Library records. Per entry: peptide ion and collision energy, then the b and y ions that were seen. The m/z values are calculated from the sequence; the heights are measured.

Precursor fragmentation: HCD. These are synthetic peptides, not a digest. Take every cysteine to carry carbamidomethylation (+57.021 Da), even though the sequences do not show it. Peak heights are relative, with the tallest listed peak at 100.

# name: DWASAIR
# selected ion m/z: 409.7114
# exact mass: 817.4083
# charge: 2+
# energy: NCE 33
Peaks
175.119 = 29 (y1)
288.203 = 4 (y2)
302.114 = 13 (b2)
359.240 = 5 (y3)
446.272 = 35 (y4)
517.309 = 100 (y5)
END

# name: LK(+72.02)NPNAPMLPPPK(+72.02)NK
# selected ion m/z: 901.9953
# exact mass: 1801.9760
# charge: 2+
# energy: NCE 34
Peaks
147.113 = 23 (y1)
314.207 = 22 (b2)
428.250 = 20 (b3)
558.325 = 16 (y4)
655.377 = 25 (y5)
710.383 = 7 (b6)
752.430 = 100 (y6)
865.514 = 6 (y7)
1093.607 = 23 (y9)
1164.645 = 6 (y10)
1245.666 = 15 (b11)
1375.740 = 10 (y12)
END

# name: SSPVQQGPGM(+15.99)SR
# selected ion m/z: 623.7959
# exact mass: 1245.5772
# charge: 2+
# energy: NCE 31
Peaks
175.071 = 8 (b2)
175.119 = 25 (y1)
262.151 = 2 (y2)
272.124 = 18 (b3)
371.193 = 27 (b4)
409.186 = 2 (y3)
438.703 = 10 (y8++)
488.237 = 2 (y9++)
536.764 = 84 (y10++)
563.261 = 1 (y5)
580.280 = 3 (y11++)
620.282 = 1 (y6)
748.341 = 1 (y7)
876.399 = 100 (y8)
975.468 = 19 (y9)
985.441 = 1 (b10)
1072.520 = 16 (y10)
END

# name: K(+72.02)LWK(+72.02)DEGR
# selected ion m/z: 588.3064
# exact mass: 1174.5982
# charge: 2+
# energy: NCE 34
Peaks
175.119 = 91 (y1)
232.140 = 12 (y2)
314.207 = 22 (b2)
361.183 = 15 (y3)
476.210 = 18 (y4)
500.287 = 10 (b3)
676.326 = 31 (y5)
862.405 = 100 (y6)
975.489 = 26 (y7)
END

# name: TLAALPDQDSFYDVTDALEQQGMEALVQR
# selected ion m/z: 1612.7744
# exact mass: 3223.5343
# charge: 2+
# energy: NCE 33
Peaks
215.139 = 38 (b2)
286.176 = 100 (b3)
303.178 = 27 (y2)
357.213 = 79 (b4)
402.246 = 15 (y3)
515.330 = 25 (y4)
586.367 = 46 (y5)
903.472 = 73 (y8)
1031.530 = 35 (y9)
1159.589 = 52 (y10)
1288.631 = 39 (y11)
1472.753 = 33 (y13)
1587.780 = 31 (y14)
1688.827 = 33 (y15)
END

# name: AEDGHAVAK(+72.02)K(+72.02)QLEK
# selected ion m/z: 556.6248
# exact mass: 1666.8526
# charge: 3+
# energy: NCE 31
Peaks
147.113 = 100 (y1)
201.087 = 91 (b2)
255.601 = 3 (b5++)
259.153 = 16 (y4++)
276.155 = 45 (y2)
291.119 = 10 (b6++)
316.114 = 4 (b3)
340.654 = 1 (b7++)
359.211 = 8 (y5++)
389.239 = 36 (y3)
459.269 = 18 (y6++)
494.787 = 8 (y7++)
510.194 = 30 (b5)
517.298 = 32 (y4)
576.288 = 10 (b10++)
579.840 = 2 (y9++)
581.231 = 37 (b6)
640.318 = 4 (b11++)
648.370 = 33 (y10++)
676.880 = 15 (y11++)
680.300 = 46 (b7)
696.859 = 4 (b12++)
717.414 = 96 (y5)
734.394 = 77 (y12++)
751.337 = 46 (b8)
761.381 = 3 (b13++)
798.915 = 46 (y13++)
917.530 = 51 (y6)
951.453 = 26 (b9)
988.567 = 76 (y7)
1087.636 = 38 (y8)
1151.569 = 8 (b10)
1158.673 = 33 (y9)
1279.628 = 2 (b11)
1352.753 = 1 (y11)
END

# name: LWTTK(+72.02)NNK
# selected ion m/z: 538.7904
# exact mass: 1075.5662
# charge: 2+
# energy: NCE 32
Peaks
147.113 = 11 (y1)
261.156 = 3 (y2)
288.161 = 1 (y4++)
300.171 = 32 (b2)
338.685 = 1 (y5++)
375.199 = 12 (y3)
401.218 = 2 (b3)
408.716 = 5 (b6++)
465.738 = 2 (b7++)
482.248 = 3 (y7++)
502.266 = 1 (b4)
575.315 = 11 (y4)
676.362 = 22 (y5)
702.382 = 1 (b5)
777.410 = 100 (y6)
816.425 = 2 (b6)
963.489 = 16 (y7)
END

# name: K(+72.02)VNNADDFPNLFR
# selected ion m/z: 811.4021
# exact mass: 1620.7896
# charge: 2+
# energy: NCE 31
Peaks
175.119 = 52 (y1)
300.192 = 65 (b2)
322.187 = 22 (y2)
414.235 = 28 (b3)
435.271 = 8 (y3)
512.248 = 4 (y8++)
528.278 = 8 (b4)
549.314 = 1 (y4)
599.315 = 20 (b5)
646.367 = 94 (y5)
714.342 = 3 (b6)
793.436 = 93 (y6)
829.369 = 5 (b7)
908.462 = 53 (y7)
976.437 = 4 (b8)
1023.489 = 54 (y8)
1094.526 = 42 (y9)
1208.569 = 25 (y10)
1322.612 = 100 (y11)
1421.681 = 22 (y12)
END